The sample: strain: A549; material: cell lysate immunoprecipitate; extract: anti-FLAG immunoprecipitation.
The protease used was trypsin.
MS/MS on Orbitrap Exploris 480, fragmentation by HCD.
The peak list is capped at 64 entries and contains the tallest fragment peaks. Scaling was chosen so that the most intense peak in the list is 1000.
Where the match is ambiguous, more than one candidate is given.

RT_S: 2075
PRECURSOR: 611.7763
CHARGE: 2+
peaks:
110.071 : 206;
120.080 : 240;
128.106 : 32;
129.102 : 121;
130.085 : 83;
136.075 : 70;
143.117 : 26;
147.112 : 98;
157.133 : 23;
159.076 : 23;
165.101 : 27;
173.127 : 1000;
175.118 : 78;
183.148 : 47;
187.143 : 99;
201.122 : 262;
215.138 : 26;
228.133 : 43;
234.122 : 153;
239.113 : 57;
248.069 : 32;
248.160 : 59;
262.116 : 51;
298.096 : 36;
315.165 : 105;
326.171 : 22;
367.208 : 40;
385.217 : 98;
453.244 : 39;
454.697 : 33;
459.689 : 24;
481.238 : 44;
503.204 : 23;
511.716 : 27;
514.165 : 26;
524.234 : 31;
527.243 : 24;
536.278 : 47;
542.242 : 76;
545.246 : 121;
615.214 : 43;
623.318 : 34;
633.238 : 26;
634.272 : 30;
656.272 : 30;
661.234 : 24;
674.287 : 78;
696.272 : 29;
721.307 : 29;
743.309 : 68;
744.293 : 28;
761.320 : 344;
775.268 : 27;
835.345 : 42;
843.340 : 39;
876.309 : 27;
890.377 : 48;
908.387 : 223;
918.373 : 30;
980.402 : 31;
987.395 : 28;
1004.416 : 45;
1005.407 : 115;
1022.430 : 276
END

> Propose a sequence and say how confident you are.
SLNFSEC[+57.0215]HTK
Assignment confidence: very high, 99%

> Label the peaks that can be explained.
- y1, 147.112
- y2, 248.160
- y3, 385.217
- y4, 545.246
- y5, 674.287
- y6, 761.320
- y7, 908.387
- y7++, 454.697
- y8, 1022.430
- y8++, 511.716
- b2, 201.122
- b3, 315.165
- y1-H2O, 129.102
- y1-NH3, 130.085
- y3-H2O, 367.208
- y5-H2O, 656.272
- y6-H2O, 743.309
- y6-NH3, 744.293
- y7-H2O, 890.377
- y8-H2O, 1004.416
- y8-NH3, 1005.407
- y8-NH3++, 503.204
- a2, 173.127
- int LN, 228.133
- int NF-CO, 234.122
- int HT, 239.113
- int NF, 262.116
- int C[+57.0215]H, 298.096
- int SEC[+57.0215]H, 514.165
- immonium H, 110.071
- immonium F, 120.080